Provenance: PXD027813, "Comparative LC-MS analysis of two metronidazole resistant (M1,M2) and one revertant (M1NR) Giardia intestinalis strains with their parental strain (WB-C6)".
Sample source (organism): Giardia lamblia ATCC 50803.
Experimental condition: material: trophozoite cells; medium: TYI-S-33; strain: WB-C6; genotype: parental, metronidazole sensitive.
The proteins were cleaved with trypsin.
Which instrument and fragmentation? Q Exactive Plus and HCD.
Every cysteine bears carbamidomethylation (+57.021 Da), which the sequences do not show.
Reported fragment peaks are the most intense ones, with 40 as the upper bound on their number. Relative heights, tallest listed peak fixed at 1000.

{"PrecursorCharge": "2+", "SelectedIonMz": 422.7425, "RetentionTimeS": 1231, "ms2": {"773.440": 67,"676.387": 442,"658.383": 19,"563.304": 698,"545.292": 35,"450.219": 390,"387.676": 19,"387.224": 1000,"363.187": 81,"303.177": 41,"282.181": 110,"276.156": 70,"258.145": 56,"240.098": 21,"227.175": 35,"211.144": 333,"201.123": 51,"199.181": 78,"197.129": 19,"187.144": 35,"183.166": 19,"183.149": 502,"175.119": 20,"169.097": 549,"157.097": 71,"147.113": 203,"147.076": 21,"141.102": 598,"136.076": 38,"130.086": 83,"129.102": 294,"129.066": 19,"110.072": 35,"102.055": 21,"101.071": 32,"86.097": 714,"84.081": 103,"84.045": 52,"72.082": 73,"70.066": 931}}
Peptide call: APIISSEK
Conf.: 99%
Other contenders: none in contention
PTMs: none | Cleavages seen: 7 of 7 | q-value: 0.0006 | Protein's organism: Giardia intestinalis | Cleavage: one end was not made by the enzyme
Fragment assignments:
mz,ion
147.113,y1+
276.156,y2+
363.187,y3+
450.219,y4+
563.304,y5+
676.387,y6+
773.440,y7+
387.224,y7++
169.097,b2+
282.181,b3+
129.102,y1-H2O+
130.086,y1-NH3+
258.145,y2-H2O+
545.292,y5-H2O+
658.383,y6-H2O+
141.102,a2+
183.149,int(PI-CO)
199.181,int(II-CO)
201.123,int(IS)
211.144,int(PI)
227.175,int(II)
70.066,imm(P)
84.045,imm(E-H2O)
84.081,imm(K-NH3)
86.097,imm(L/I)
102.055,imm(E)